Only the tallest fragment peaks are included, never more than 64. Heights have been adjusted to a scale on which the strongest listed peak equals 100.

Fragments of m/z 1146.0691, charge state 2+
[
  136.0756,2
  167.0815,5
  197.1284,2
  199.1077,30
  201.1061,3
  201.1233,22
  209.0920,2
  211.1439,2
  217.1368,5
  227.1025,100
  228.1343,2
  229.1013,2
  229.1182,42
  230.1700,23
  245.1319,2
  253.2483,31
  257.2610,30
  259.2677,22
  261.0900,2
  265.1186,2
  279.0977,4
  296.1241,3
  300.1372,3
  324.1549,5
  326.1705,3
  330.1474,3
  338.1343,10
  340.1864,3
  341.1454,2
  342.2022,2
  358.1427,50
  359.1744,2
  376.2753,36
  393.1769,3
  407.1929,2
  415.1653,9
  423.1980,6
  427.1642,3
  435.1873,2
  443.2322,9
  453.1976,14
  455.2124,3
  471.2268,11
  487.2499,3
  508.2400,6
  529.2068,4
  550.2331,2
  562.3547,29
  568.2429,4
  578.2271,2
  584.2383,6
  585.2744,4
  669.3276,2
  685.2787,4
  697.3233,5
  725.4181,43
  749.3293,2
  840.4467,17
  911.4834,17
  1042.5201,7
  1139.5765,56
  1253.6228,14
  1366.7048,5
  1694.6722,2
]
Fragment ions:
376.2753  y1
562.3547  y2
725.4181  y3
840.4467  y4
911.4834  y5
1042.5201  y6
1139.5765  y7
1253.6228  y8
1366.7048  y9
229.1182  b2
342.2022  b3
201.1233  a2
300.1372  internal PMA
324.1549  internal PEP
340.1864  internal EIP
358.1427  internal PEM
359.1744  internal MIN
415.1653  internal PMAD
453.1976  internal PEPE
471.2268  internal PEMI
578.2271  internal PMADY
584.2383  internal PEPEM
697.3233  internal PEPEMI
136.0756  immonium Y
230.1700  intact tag
Possible sequences:
* VEIPEPEMINPMADYWK[TMT6plex] - firm
Modifications: a TMT 6/10/11-plex tag on K17
Calculated monoisotopic mass: 2290.1217 Da
Explained intensity: 56%
Bond coverage: 11 of 16
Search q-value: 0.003
Source protein: Oil body-associated protein 2A (KIW84_015179, A0A9D5BQ22)
Location: 208-224
Protein's organism: Pisum sativum
Observed mass: 2290.124 Da
Order taken from the database: V1-E2, P4-M8

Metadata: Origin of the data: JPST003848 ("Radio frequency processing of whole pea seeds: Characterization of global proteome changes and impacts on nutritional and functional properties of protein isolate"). This sample is of Lathyrus oleraceus subsp. oleraceus origin. Sample details: material: seed protein isolate. The proteins had been digested by trypsin. Spectra were acquired on Q Exactive.